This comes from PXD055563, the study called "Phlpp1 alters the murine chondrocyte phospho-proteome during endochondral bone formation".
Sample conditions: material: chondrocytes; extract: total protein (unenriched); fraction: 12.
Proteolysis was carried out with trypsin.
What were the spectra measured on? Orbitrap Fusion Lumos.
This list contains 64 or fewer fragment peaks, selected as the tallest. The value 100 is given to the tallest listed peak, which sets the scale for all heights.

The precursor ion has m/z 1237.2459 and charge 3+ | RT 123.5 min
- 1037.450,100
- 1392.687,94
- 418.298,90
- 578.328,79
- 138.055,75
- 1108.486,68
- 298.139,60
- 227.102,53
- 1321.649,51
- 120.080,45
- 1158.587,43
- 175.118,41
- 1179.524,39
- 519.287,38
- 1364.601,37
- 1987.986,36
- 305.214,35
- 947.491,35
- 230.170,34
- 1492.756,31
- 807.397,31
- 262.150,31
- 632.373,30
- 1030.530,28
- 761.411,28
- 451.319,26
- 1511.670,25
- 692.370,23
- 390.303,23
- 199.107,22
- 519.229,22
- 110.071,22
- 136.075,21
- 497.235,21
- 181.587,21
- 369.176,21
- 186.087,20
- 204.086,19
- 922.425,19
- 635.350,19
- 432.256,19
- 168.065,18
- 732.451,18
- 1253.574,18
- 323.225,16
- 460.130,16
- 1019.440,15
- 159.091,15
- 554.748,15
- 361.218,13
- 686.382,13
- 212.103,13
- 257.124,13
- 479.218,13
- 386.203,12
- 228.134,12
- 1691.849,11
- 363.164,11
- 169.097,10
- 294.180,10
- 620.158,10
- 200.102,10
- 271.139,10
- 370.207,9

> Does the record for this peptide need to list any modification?
Yes, as follows: a TMTpro tag on the N-terminus, carbamidomethylation on C2 and oxidation on M23.

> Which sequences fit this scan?
(+304.21)-LC(+57.02)GGDDDAAGQFFPEAAQVAYQM(+15.99)WELSAVSR
Certainty: 99%

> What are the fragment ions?
immonium F	120.080
immonium Y	136.075
immonium W	159.091
y1	175.118
internal GQ	186.087
internal PE-CO	199.107
internal AQ	200.102
internal PE	227.102
internal QV	228.134
internal AGQ	257.124
y2	262.150
internal AAQ	271.139
internal PEA	298.139
cleaved tag	305.214
y3	361.218
internal AYQ	363.164
internal PEAA	369.176
internal AAQV	370.207
a1	390.303
b1	418.298
y4	432.256
internal PEAAQ	497.235
y5	519.287
b2	578.328
y6	632.373
b3	635.350
b4	692.370
y7	761.411
b5	807.397
b6	922.425
y8	947.491
b7-H2O	1019.440
y9-CH4SO	1030.530
b7	1037.450
b8	1108.486
y10-CH4SO	1158.587
b9	1179.524
y11-CH4SO	1321.649
b11	1364.601
y12-CH4SO	1392.687
b12	1511.670
y18-CH4SO	1987.986

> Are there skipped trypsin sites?
There are none.

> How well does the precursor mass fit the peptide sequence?
The error is +0.3 ppm relative to the theoretical m/z of 1237.2456.

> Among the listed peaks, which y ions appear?
y1, y2, y3, y4, y5, y6, y7 and y8.